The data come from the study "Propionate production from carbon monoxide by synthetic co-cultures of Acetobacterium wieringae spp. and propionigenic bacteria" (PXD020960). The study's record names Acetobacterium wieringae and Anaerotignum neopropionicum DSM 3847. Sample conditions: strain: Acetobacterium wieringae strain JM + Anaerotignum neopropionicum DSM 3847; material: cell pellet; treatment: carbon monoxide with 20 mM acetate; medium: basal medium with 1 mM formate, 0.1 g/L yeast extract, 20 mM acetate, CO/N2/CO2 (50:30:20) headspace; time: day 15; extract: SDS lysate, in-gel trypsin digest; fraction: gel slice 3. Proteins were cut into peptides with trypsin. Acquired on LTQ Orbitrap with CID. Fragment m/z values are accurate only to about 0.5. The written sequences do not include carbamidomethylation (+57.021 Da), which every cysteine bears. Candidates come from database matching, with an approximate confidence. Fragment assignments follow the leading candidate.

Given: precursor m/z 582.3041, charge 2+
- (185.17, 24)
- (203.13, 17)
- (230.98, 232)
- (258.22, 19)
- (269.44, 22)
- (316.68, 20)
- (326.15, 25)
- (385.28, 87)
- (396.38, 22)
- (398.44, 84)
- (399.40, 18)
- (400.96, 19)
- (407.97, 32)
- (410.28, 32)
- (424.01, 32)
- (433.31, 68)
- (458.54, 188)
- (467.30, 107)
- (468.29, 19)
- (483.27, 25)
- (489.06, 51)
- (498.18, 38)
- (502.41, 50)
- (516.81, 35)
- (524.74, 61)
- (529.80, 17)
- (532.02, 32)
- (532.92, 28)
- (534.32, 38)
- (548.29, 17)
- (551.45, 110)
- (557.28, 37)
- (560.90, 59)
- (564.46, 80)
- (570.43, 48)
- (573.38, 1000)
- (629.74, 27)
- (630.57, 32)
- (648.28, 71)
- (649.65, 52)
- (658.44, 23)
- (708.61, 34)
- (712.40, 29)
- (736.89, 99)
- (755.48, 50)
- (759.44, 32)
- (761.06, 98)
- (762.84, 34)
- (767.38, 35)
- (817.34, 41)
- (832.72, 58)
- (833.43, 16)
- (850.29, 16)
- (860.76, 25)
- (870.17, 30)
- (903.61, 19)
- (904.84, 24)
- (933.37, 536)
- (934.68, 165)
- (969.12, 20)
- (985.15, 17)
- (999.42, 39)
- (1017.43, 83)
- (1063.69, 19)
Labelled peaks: 502.41 -> y4, 761.06 -> y6, 933.37 -> y8, 467.30 -> y8²⁺, 230.98 -> b2, 534.32 -> b5, 1017.43 -> b9, 385.28 -> b4-H2O, 999.42 -> b9-H2O, 573.38 -> prec-H2O²⁺
Matches:
1) TETAMQLLEK (very strong, 99%)
Mods: none
Precursor error: +2.8 ppm
Bond coverage: 5 of 9
Source protein: Hydroxyethylthiazole kinase (thiM, A0A136WI48)
Protein positions: 101-110
Observed mass: 1162.594 Da